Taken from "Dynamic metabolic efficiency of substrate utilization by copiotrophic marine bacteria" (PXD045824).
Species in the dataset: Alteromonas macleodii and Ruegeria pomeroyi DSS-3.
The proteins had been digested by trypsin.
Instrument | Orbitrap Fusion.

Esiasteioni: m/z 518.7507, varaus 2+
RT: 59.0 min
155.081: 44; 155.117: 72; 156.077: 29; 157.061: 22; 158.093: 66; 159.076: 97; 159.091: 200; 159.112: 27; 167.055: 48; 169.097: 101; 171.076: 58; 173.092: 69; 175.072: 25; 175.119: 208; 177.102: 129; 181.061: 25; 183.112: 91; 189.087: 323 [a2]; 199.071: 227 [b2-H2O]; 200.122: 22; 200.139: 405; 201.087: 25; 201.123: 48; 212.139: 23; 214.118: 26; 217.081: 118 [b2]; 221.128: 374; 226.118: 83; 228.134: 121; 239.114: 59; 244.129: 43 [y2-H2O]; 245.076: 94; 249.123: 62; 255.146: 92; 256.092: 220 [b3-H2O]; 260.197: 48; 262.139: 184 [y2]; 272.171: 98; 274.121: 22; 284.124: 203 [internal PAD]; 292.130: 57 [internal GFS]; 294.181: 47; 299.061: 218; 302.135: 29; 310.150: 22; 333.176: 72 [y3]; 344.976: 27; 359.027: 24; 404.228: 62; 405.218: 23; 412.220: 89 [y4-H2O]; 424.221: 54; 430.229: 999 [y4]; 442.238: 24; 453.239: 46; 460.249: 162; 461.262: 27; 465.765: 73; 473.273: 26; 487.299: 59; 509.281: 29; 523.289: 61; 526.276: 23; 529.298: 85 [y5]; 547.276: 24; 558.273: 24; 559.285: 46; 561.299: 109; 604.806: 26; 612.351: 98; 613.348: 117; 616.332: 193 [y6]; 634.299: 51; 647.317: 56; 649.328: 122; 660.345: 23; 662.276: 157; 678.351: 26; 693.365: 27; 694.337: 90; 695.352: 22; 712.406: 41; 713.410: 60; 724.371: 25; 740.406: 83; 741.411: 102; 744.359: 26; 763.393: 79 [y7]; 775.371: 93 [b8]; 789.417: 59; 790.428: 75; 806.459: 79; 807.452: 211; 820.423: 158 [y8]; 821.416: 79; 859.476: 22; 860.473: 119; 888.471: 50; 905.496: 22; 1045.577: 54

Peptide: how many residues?
It contains 10 residues.

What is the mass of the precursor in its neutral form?
1035.487 Da [(m/z − 1.00728) × 2].

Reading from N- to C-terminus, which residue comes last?
Lysine, i.e. K.

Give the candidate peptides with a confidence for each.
{"DTGFSVPADK": "99%"}
Looks chimeric with: AAAEFDGDLK/2 at m/z 518.75, with 214.12 = b3, 260.20 = y2, 547.28 = y5, 662.28 = b7, 694.34 = y6